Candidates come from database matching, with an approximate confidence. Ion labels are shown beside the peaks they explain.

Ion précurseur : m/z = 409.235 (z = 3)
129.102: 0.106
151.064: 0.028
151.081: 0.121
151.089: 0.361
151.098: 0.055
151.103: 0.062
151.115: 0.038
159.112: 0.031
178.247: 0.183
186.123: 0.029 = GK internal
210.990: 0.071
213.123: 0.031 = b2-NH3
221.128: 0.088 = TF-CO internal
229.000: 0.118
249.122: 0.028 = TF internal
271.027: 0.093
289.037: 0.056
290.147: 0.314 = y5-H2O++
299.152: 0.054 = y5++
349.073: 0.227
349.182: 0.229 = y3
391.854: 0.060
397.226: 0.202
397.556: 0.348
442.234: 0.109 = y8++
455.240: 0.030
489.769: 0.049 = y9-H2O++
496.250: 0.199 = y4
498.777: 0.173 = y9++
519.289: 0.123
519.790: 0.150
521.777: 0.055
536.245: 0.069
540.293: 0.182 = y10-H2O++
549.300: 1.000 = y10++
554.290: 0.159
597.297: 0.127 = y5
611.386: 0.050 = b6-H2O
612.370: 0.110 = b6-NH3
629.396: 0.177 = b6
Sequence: KTITGKTFSSR, secure, 99%
Intensity explained: 52% | From protein: Actin-related protein 2/3 complex subunit 2 (ARPC2, O15144) | Stretches of unproven order: T4-K6, S9-R11

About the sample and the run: The sample derives from Homo sapiens. Experimental condition: material: CD34-enriched hematopoietic progenitor cells from mobilized blood; clinical group: benign (no hematological malignancy); extract: HLA class I peptides (W6/32 immunoaffinity); method: nano-LC-MS/MS, Orbitrap Fusion Lumos, CID, positive. Note that the peptides were measured with no protease digestion. Peptides were fragmented with CID.